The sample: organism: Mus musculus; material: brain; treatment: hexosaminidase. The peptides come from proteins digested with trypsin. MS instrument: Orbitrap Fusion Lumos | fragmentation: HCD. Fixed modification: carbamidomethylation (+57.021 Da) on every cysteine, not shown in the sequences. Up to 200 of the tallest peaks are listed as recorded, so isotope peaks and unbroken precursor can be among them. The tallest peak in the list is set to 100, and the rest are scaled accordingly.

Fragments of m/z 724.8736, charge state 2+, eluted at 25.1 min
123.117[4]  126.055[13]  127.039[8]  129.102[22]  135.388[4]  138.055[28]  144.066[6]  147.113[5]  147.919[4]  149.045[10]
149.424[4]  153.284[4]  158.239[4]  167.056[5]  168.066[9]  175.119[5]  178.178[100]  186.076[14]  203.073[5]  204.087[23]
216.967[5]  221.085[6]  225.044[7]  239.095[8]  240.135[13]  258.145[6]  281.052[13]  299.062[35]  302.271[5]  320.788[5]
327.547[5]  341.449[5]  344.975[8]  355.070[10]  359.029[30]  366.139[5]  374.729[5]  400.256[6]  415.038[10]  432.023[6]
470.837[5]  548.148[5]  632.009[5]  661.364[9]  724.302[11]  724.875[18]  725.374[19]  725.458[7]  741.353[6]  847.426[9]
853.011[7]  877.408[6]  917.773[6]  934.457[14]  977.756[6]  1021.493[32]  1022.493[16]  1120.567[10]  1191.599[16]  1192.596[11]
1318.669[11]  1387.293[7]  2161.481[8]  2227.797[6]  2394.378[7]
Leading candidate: KEAVSSGEGGSVSVR
How sure: very strong
Modified residues: none
Molecular formula: C58H101N19O24
Theoretical neutral mass: 1447.7267 Da
Mass error: +4.1 ppm
Intensity explained: 24%
Cleavages seen: 7 of 14
Protein match: G protein-regulated inducer of neurite outgrowth 1 (Gprin1, Q3UNH4)
Species: Mus musculus
Neutral mass: 1447.733 Da
Order not fixed by the main ion series: K1-E2, G7-E8, G9-V14
Peak annotations: 175.12: y1+ | 240.14: b2-H2O+ | 258.15: b2+ | 661.36: y7+ | 724.88: parent++ | 725.37: parent++ isotope | 847.43: y9+ | 934.46: y10+ | 1021.49: y11+ | 1022.49: y11+ isotope | 1120.57: y12+ | 1191.60: y13+ | 1192.60: y13+ isotope